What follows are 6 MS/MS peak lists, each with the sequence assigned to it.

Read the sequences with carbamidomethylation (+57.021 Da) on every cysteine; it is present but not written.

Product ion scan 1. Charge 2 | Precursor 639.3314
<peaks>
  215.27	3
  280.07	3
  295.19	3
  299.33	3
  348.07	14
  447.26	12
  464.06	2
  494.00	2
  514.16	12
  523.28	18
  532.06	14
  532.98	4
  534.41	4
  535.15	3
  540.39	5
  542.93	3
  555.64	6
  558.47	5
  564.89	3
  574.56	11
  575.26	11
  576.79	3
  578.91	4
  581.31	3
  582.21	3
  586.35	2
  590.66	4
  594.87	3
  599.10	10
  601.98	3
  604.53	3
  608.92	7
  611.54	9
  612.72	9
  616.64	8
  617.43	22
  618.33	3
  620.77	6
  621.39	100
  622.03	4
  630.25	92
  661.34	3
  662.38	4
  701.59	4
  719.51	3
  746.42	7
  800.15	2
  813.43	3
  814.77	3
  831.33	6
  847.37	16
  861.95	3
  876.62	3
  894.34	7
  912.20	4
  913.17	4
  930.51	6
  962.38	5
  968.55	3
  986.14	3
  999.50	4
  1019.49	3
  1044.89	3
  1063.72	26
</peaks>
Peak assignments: 630.25: precursor-H2O^2+; 1063.72: y10; 617.43: y6; 523.28: y10-H2O^2+; 847.37: y8; 348.07: y3; 532.06: b5; 514.16: b5-H2O; 447.26: y4; 746.42: y7; 930.51: b9; 831.33: b8; 962.38: y9; 532.98: b5 iso1; 999.50: b10-H2O; 215.27: b2; 618.33: y6 iso1; 661.34: b6; 813.43: b8-H2O
Ranked matches:
* LTTDTEGLVSNK (0.99)

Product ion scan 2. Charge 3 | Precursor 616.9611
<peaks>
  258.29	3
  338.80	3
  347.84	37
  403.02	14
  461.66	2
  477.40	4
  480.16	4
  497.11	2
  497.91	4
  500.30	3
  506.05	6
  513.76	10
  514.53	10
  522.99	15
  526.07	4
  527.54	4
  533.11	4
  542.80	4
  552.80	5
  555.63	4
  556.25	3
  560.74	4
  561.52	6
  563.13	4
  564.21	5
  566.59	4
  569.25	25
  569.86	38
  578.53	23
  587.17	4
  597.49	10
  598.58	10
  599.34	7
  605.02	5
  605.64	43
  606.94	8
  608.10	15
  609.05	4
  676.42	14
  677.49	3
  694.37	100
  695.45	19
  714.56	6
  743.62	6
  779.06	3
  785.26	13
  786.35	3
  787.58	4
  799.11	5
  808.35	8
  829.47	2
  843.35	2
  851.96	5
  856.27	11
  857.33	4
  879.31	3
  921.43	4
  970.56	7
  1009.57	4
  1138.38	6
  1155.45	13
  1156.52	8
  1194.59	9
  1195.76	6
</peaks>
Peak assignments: 694.37: y6; 347.84: y6^2+; 569.25: b11-H2O^2+; 578.53: b11^2+; 695.45: y6 iso1; 676.42: y6-H2O; 785.26: b7; 1155.45: b11; 856.27: b8; 597.49: y5; 514.53: b10^2+; 1156.52: b11 iso1; 970.56: b9; 743.62: y14^2+; 851.96: b16^2+; 857.33: b8 iso1; 787.58: b15^2+; 879.31: y8; 677.49: y6-H2O iso1; 786.35: b7 iso1; 500.30: y4
Ranked matches:
* AYENHVAANGQPPSHEK (0.99)

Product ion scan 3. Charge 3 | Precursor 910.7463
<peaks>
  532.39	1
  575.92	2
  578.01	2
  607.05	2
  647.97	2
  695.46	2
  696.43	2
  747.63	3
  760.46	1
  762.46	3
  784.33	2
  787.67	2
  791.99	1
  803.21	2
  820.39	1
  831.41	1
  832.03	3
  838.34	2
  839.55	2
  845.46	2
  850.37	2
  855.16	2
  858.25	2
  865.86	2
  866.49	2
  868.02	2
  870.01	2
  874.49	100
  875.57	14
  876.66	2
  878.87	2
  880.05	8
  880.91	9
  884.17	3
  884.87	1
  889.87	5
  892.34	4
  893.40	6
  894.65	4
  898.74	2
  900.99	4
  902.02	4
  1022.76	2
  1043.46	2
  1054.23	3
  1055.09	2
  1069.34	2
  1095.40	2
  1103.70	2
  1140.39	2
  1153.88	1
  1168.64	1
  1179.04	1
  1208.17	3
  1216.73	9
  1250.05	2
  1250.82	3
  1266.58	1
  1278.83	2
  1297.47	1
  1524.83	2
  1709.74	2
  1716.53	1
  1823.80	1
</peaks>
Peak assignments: 880.05: y17-H2O^2+; 1054.23: y20^2+; 747.63: y14^2+; 762.46: b16^2+; 1103.70: y21^2+; 575.92: y10^2+
Ranked matches:
* AVEPGAVTNDDPASQAGQNPYSDVDGR (0.90)

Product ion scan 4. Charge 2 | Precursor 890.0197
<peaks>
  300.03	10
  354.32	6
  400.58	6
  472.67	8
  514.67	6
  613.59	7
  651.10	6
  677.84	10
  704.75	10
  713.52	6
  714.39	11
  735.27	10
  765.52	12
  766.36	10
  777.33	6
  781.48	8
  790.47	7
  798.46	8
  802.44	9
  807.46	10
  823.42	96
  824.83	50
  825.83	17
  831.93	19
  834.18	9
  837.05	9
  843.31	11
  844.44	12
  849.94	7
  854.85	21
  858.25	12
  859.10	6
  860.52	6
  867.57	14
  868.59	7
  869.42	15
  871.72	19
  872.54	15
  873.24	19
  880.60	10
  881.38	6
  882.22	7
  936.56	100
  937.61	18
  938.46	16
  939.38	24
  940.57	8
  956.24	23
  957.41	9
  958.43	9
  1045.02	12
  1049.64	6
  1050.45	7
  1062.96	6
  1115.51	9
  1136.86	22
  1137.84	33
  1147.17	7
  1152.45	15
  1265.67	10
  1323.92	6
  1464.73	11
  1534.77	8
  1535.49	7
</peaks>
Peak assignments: 936.56: y10; 823.42: y9; 956.24: b9; 1136.86: y12; 937.61: y10 iso1; 1152.45: b11; 1464.73: b15; 843.31: b8; 1265.67: y13 or b12; 957.41: b9 iso1; 1534.77: y16-H2O; 1049.64: y11
Ranked matches:
* ILETGESILPVLGAAAPK (0.99)

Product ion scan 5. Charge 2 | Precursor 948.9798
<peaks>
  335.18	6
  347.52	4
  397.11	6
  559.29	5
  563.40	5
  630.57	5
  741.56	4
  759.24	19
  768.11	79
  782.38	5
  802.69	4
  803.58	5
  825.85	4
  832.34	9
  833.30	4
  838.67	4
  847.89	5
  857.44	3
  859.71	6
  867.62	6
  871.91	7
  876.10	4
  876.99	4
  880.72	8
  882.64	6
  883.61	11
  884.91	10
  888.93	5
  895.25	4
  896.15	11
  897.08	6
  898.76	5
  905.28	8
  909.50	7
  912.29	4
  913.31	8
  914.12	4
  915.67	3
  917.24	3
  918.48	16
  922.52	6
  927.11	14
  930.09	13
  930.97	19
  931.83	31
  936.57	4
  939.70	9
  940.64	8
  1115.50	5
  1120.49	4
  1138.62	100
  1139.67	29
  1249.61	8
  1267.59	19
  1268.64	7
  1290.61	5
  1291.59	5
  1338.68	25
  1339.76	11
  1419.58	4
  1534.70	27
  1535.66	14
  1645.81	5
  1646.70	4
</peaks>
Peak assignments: 1138.62: y12; 768.11: y16^2+ or y8; 1139.67: y12 iso1; 1534.70: y16; 1338.68: y14; 759.24: b8; 1267.59: y13; 1535.66: y16 iso1; 1339.76: y14 iso1; 832.34: y18^2+; 1249.61: y13-H2O; 1268.64: y13 iso1; 922.52: y10-H2O; 867.62: y19^2+; 335.18: a4; 803.58: y17^2+; 1645.81: y18-NH3; 559.29: b6; 1419.58: y15-H2O; 1120.49: y12-H2O; 1646.70: y18-NH3 iso1
Ranked matches:
* YAGAPVAEPTTATGFASGTK (0.90)

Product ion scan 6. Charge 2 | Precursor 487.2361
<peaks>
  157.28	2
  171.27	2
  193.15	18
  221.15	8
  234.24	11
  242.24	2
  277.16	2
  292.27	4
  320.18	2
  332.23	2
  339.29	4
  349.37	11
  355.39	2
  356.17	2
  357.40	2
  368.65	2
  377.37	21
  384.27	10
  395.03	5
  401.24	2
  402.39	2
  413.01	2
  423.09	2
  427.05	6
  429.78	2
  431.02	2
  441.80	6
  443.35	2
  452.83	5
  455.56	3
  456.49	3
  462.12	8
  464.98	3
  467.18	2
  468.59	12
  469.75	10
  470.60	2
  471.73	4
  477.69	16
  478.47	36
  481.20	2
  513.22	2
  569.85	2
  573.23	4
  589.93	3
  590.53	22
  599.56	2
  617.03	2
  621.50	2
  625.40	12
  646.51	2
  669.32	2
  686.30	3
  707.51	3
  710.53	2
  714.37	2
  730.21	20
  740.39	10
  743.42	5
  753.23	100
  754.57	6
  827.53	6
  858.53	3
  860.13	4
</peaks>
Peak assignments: 753.23: y6; 478.47: precursor-H2O^2+; 590.53: y5; 377.37: y6^2+; 193.15: a2; 625.40: b5; 349.37: y3; 234.24: y2; 384.27: b3; 740.39: b6; 221.15: b2; 827.53: b7
Ranked matches:
* GYYQLDSK (0.99)

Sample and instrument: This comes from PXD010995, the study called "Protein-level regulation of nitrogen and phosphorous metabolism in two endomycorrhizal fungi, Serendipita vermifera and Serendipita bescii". The material is from Serendipita vermifera MAFF 305830. Fungal material lysed in SDS buffer, proteins TCA-precipitated, denatured, reduced and trypsin-digested; peptides analysed by two-dimensional LC-MS/MS on an LTQ Orbitrap. For digestion, trypsin was used. MS2 resolution: low (0.5 m/z tolerance).